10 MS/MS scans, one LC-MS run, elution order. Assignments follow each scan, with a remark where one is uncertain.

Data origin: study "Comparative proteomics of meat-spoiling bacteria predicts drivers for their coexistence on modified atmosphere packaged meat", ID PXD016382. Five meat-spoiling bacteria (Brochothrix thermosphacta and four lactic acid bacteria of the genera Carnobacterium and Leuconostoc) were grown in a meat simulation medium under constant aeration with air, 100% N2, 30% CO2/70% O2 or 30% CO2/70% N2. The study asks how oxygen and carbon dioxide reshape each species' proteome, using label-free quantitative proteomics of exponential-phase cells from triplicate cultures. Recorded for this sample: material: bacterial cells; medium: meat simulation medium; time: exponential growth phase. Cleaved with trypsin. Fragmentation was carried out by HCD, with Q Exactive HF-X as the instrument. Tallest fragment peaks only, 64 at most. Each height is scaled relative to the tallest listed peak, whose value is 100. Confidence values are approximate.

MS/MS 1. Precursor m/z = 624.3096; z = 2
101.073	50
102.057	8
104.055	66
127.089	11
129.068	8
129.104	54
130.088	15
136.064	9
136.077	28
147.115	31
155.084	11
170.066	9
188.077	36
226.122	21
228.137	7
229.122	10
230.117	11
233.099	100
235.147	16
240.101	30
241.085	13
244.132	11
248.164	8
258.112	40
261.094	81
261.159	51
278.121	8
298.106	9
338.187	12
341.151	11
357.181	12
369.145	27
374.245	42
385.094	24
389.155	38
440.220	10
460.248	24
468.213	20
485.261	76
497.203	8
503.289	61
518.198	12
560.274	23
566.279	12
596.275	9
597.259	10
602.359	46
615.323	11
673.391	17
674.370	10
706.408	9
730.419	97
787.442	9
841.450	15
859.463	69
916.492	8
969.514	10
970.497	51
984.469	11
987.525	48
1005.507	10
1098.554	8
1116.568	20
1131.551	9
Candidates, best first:
  MEQEGAVELNK 0.99
Cleavages seen: 10 of 10
Neutral mass: 1246.605 Da
Fragment matches:
147.115 → y(1)
261.159 → y(2)
374.245 → y(3)
503.289 → y(4)
602.359 → y(5)
673.391 → y(6)
730.419 → y(7)
859.463 → y(8)
987.525 → y(9)
1116.568 → y(10)
261.094 → b(2)
389.155 → b(3)
518.198 → b(4)
129.104 → y(1)-H2O
130.088 → y(1)-NH3
244.132 → y(2)-NH3
841.450 → y(8)-H2O
969.514 → y(9)-H2O
970.497 → y(9)-NH3
485.261 → y(9)-H2O 2+
1098.554 → y(10)-H2O
233.099 → a(2)
129.068 → int. GA
228.137 → int. LN
229.122 → int. VE
230.117 → int. EQ-CO
240.101 → int. EQ-H2O
258.112 → int. EQ
357.181 → int. ELN
101.073 → Q immonium
102.057 → E immonium
104.055 → M immonium

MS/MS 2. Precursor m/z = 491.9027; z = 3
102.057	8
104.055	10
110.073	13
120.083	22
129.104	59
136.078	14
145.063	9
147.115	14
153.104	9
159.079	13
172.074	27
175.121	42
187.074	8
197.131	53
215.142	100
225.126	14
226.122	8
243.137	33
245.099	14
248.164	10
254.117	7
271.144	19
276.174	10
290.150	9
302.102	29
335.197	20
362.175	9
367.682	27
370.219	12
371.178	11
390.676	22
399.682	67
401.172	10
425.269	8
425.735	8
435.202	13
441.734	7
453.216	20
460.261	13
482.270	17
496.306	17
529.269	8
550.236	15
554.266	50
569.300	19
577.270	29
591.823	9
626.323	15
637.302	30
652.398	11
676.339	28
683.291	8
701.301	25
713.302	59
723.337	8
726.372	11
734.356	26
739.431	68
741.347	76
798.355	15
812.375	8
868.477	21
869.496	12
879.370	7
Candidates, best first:
  FKDADVPM[+15.9949]TYDR 0.99
Cleavages seen: 8 of 11
Neutral mass: 1472.686 Da
Fragment matches:
175.121 → y(1)
290.150 → y(2)
453.216 → y(3)
554.266 → y(4)
701.301 → y(5)
798.355 → y(6)
399.682 → y(6) 2+
276.174 → b(2)
577.270 → b(5)
676.339 → b(6)
435.202 → y(3)-H2O
637.302 → y(5)-CH4SO
683.291 → y(5)-H2O
734.356 → y(6)-CH4SO
367.682 → y(6)-CH4SO 2+
390.676 → y(6)-H2O 2+
302.102 → int. DAD
401.172 → int. DADV
104.055 → M immonium
120.083 → F immonium
136.078 → Y immonium

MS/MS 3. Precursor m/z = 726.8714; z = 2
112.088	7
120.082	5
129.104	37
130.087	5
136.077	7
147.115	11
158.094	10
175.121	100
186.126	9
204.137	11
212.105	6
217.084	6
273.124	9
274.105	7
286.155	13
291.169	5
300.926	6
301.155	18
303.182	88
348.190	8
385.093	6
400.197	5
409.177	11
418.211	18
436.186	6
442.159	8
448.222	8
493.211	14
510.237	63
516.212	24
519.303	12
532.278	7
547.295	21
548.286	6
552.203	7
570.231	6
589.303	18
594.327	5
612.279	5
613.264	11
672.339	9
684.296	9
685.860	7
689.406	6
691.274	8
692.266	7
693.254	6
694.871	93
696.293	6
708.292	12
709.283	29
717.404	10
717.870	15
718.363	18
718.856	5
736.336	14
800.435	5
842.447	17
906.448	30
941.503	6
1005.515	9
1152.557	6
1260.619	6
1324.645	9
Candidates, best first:
  KGDFVGIM[+15.9949]GPSGSGK 0.99
Cleavages seen: 12 of 14
Neutral mass: 1451.728 Da
Fragment matches:
147.115 → y(1)
204.137 → y(2)
291.169 → y(3)
348.190 → y(4)
532.278 → y(6)
589.303 → y(7)
736.336 → y(8)
906.448 → y(10)
1005.515 → y(11)
1324.645 → y(14)
186.126 → b(2)
301.155 → b(3)
448.222 → b(4)
547.295 → b(5)
717.404 → b(7)
129.104 → y(1)-H2O
130.087 → y(1)-NH3
672.339 → y(8)-CH4SO
842.447 → y(10)-CH4SO
800.435 → b(8)-CH4SO
519.303 → a(5)
689.406 → a(7)
694.871 → parent-CH4SO 2+
717.870 → parent-H2O 2+
718.363 → parent-NH3 2+
120.082 → F immonium

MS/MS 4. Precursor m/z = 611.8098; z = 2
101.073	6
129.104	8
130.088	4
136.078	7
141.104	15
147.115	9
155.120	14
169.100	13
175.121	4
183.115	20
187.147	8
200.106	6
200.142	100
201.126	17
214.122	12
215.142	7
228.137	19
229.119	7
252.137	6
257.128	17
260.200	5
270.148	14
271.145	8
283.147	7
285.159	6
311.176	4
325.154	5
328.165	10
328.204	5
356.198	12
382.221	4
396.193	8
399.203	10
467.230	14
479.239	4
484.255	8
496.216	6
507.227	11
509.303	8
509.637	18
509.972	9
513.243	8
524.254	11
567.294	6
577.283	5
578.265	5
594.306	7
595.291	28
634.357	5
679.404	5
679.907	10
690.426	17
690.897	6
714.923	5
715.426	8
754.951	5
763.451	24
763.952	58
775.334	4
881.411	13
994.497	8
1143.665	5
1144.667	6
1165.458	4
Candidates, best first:
  EVLGNTFDEAK 0.90
Cleavages seen: 3 of 10
Neutral mass: 1221.605 Da
Fragment matches:
147.115 → y(1)
881.411 → y(8)
994.497 → y(9)
229.119 → b(2)
130.088 → y(1)-NH3
201.126 → a(2)

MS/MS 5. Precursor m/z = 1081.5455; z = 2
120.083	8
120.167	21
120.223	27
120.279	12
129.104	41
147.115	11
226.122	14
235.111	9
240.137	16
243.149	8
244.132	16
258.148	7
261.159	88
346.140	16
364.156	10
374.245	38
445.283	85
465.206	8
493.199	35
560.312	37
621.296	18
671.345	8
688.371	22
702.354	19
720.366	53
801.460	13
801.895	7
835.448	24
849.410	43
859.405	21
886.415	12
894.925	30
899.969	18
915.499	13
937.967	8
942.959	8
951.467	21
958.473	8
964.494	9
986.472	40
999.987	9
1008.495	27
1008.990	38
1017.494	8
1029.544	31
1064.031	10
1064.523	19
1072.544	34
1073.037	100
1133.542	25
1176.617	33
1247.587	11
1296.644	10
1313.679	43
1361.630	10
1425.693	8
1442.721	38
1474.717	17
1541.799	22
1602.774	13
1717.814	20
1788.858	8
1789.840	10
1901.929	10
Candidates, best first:
  FSEEKVEHFNNLQDALNK 0.99
Cleavages seen: 16 of 17
Neutral mass: 2161.076 Da
Fragment matches:
147.115 → y(1)
261.159 → y(2)
374.245 → y(3)
445.283 → y(4)
560.312 → y(5)
688.371 → y(6)
801.460 → y(7)
915.499 → y(8)
1029.544 → y(9)
1176.617 → y(10)
1313.679 → y(11)
1442.721 → y(12)
1541.799 → y(13)
835.448 → y(14) 2+
899.969 → y(15) 2+
964.494 → y(16) 2+
235.111 → b(2)
364.156 → b(3)
493.199 → b(4)
621.296 → b(5)
720.366 → b(6)
849.410 → b(7)
986.472 → b(8)
1133.542 → b(9)
1247.587 → b(10)
1361.630 → b(11)
1474.717 → b(12)
1602.774 → b(13)
801.895 → b(13) 2+
1717.814 → b(14)
859.405 → b(14) 2+
1788.858 → b(15)
894.925 → b(15) 2+
1901.929 → b(16)
951.467 → b(16) 2+
1008.495 → b(17) 2+
129.104 → y(1)-H2O
243.149 → y(2)-H2O
244.132 → y(2)-NH3
671.345 → y(6)-NH3
1296.644 → y(11)-NH3
1425.693 → y(12)-NH3
702.354 → b(6)-H2O
886.415 → b(15)-NH3 2+
942.959 → b(16)-NH3 2+
465.206 → a(4)
958.473 → a(8)
1072.544 → parent-H2O 2+
1073.037 → parent-NH3 2+
240.137 → int. EK-H2O
258.148 → int. EK
120.083 → F immonium
1008.990 → b(17) 2+ 13C

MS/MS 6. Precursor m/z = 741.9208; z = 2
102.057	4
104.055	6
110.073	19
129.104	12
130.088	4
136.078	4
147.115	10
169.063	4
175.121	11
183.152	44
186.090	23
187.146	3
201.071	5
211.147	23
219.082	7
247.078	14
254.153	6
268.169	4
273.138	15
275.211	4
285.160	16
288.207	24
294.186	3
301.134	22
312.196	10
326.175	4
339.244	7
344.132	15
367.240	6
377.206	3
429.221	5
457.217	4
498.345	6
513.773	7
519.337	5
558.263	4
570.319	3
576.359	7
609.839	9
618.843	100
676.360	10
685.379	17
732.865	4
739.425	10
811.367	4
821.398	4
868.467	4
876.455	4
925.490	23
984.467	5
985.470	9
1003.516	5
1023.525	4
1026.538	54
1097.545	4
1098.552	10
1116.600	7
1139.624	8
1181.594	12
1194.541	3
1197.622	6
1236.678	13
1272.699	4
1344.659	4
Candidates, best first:
  LPGVIQQQIETEK 0.99
Cleavages seen: 7 of 12
Neutral mass: 1481.827 Da
Fragment matches:
147.115 → y(1)
377.206 → y(3)
1003.516 → y(8)
1116.600 → y(9)
1272.699 → y(11)
685.379 → y(12) 2+
211.147 → b(2)
268.169 → b(3)
367.240 → b(4)
129.104 → y(1)-H2O
130.088 → y(1)-NH3
183.152 → a(2)
339.244 → a(4)
254.153 → int. PGV
102.057 → E immonium
Likely co-fragmented peptide: MDPITGEYGPFKK (2+, m/z 741.88): b(2) 247.078, y(2) 275.211, b(3) 344.132, b(4) 457.217, y(4) 519.337, b(5) 558.263, y(5) 576.359, y(6) 739.425, y(7) 868.467, y(8) 925.490, y(9) 1026.538, y(10) 1139.624, y(11) 1236.678

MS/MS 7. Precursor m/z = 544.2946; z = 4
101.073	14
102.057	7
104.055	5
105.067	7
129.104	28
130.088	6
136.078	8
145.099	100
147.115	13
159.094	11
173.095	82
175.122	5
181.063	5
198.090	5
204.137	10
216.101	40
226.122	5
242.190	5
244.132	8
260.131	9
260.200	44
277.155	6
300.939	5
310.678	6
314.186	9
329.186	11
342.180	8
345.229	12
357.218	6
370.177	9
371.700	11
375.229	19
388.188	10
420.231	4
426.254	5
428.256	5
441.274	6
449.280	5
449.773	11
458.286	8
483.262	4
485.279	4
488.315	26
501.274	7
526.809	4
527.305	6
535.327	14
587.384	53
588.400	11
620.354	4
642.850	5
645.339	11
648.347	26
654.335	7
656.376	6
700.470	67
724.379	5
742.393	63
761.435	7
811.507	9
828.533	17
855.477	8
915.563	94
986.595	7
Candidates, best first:
  LDKGAYIEWDKLPGGGEGIR 0.90
Cleavages seen: 10 of 19
Neutral mass: 2173.149 Da
Fragment matches:
175.122 → y(1)
345.229 → y(3)
645.339 → y(7)
742.393 → y(8)
371.700 → y(8) 2+
855.477 → y(9)
642.850 → y(12) 2+
357.218 → b(3)
485.279 → b(5)
648.347 → b(6)
761.435 → b(7)
724.379 → y(8)-H2O
102.057 → E immonium
136.078 → Y immonium
159.094 → W immonium
Likely co-fragmented peptide: TASQIVLDLK (2+, m/z 544.33): y(1) 147.115, b(2) 173.095, y(2) 260.200, y(3) 375.229, b(4) 388.188, y(4) 488.315, b(5) 501.274, y(5) 587.384, y(6) 700.470, y(7) 828.533, y(8) 915.563, y(9) 986.595

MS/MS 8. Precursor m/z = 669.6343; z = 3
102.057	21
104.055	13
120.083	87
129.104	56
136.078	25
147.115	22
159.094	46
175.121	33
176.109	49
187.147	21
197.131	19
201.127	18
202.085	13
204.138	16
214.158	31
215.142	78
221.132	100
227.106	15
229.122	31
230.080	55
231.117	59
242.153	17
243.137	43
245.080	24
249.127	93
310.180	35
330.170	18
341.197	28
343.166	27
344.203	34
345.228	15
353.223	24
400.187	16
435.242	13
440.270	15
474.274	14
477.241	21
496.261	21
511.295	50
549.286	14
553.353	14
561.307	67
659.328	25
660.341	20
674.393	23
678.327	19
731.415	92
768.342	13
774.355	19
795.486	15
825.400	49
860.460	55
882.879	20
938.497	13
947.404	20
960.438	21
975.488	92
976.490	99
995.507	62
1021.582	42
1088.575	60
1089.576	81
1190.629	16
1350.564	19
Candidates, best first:
  IENDGKGDSMWDYWYK 0.99
Cleavages seen: 10 of 15
Neutral mass: 2005.881 Da
Fragment matches:
147.115 → y(1)
310.180 → y(2)
496.261 → y(3)
659.328 → y(4)
330.170 → y(4) 2+
774.355 → y(5)
960.438 → y(6)
1350.564 → y(10)
768.342 → y(12) 2+
882.879 → y(14) 2+
947.404 → y(15) 2+
243.137 → b(2)
129.104 → y(1)-H2O
215.142 → a(2)
102.057 → E immonium
104.055 → M immonium
136.078 → Y immonium
159.094 → W immonium
Likely co-fragmented peptide: FTLDEGLSEAVR (2+, m/z 668.85): y(1) 175.121, b(2) 249.127, y(3) 345.228, y(4) 474.274, b(4) 477.241, y(5) 561.307, y(6) 674.393, y(7) 731.415, y(8) 860.460, y(9) 975.488, y(10) 1088.575

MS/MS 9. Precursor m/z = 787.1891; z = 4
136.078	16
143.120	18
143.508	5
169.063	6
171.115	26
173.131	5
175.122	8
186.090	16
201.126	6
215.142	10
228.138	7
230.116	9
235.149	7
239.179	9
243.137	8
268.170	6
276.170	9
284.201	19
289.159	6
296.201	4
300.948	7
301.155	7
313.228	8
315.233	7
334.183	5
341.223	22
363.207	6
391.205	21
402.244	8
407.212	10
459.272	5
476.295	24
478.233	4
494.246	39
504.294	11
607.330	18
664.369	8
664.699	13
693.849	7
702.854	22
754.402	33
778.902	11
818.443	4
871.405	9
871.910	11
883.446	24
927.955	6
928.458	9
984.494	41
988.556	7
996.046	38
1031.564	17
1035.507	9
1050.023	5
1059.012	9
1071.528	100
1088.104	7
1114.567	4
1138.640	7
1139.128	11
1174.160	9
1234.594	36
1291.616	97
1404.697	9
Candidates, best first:
  GQTQALSIATLAPLGEHQIIDGLGIEESKR 0.60
Neutral mass: 3144.727 Da
Fragment matches:
175.122 → y(1)
818.443 → y(7)
988.556 → y(9)
996.046 → y(18) 2+
664.369 → y(18) 3+
1031.564 → y(19) 2+
1088.104 → y(20) 2+
1138.640 → y(21) 2+
1174.160 → y(22) 2+
186.090 → b(2)
169.063 → b(2)-NH3
664.699 → y(18) 3+ 13C
Likely co-fragmented peptide: GLIGYSTEFLSMTR (2+, m/z 787.91): b(2) 171.115, y(2) 276.170, b(3) 284.201, b(4) 341.223, y(3) 407.212, y(4) 494.246, y(5) 607.330, y(6) 754.402, y(7) 883.446, y(8) 984.494, y(9) 1071.528, y(10) 1234.594, y(11) 1291.616, y(12) 1404.697

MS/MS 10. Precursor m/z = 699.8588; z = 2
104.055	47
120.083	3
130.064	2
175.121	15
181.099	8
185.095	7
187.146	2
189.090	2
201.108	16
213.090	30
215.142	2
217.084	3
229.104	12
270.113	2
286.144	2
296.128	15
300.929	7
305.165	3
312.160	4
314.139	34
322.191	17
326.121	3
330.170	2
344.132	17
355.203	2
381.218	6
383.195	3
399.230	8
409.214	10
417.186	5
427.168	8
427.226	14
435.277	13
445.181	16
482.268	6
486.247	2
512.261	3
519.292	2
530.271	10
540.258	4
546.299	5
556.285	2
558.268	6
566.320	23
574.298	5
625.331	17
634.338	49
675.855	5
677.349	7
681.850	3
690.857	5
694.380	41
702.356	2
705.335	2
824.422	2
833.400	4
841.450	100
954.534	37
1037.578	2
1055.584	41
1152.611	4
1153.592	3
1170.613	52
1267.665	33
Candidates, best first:
  MPDTLFQMLFR 0.99
Cleavages seen: 10 of 10
Neutral mass: 1397.703 Da
Fragment matches:
175.121 → y(1)
322.191 → y(2)
435.277 → y(3)
566.320 → y(4)
694.380 → y(5)
841.450 → y(6)
954.534 → y(7)
1055.584 → y(8)
1170.613 → y(9)
1267.665 → y(10)
634.338 → y(10) 2+
229.104 → b(2)
344.132 → b(3)
445.181 → b(4)
558.268 → b(5)
705.335 → b(6)
833.400 → b(7)
305.165 → y(2)-NH3
677.349 → y(5)-NH3
824.422 → y(6)-NH3
1037.578 → y(8)-H2O
519.292 → y(8)-H2O 2+
1152.611 → y(9)-H2O
1153.592 → y(9)-NH3
625.331 → y(10)-H2O 2+
326.121 → b(3)-H2O
427.168 → b(4)-H2O
540.258 → b(5)-H2O
201.108 → a(2)
417.186 → a(4)
530.271 → a(5)
690.857 → parent-H2O 2+
185.095 → int. PD-CO
187.146 → int. TL-CO
189.090 → int. DT-CO
213.090 → int. PD
215.142 → int. TL
217.084 → int. DT
296.128 → int. PDT-H2O
312.160 → int. DTL-H2O
314.139 → int. PDT
330.170 → int. DTL
427.226 → int. PDTL
574.298 → int. PDTLF
702.356 → int. PDTLFQ
104.055 → M immonium
120.083 → F immonium